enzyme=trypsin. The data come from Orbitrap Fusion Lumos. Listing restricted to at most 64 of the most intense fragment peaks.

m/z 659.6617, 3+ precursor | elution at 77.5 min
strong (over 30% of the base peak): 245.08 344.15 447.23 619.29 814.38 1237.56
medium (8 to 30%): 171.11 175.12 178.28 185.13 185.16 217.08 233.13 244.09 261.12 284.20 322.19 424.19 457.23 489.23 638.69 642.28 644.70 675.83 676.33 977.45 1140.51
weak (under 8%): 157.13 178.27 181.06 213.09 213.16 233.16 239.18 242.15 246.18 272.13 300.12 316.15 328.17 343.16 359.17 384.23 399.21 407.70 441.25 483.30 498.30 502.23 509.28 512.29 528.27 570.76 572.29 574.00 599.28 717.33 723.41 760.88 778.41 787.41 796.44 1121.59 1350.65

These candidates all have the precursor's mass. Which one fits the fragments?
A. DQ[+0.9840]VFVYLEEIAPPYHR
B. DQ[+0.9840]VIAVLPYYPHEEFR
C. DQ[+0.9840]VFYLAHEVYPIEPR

B
Count of matched b and y ions: 4 for A, 19 for B and 3 for C.

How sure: 98%
Labelled peaks: 157.13 = int(IA-CO), 171.11 = int(AV), 175.12 = y1, 185.13 = int(IA), 185.16 = int(VI-CO), 213.16 = int(VI), 217.08 = a2, 233.13 = int(PY-CO), 245.08 = b2, 261.12 = int(PY), 284.20 = int(VIA), 316.15 = a3, 322.19 = y2, 344.15 = b3, 359.17 = y5^2+, 407.70 = y6^2+, 424.19 = int(PYY), 457.23 = b4, 489.23 = y7^2+, 528.27 = b5, 570.76 = y8^2+, 619.29 = y9^2+, 675.83 = y10^2+, 676.33 = y10^2+ isotope, 717.33 = y5, 760.88 = y12^2+, 814.38 = y6, 977.45 = y7, 1140.51 = y8, 1237.56 = y9, 1350.65 = y10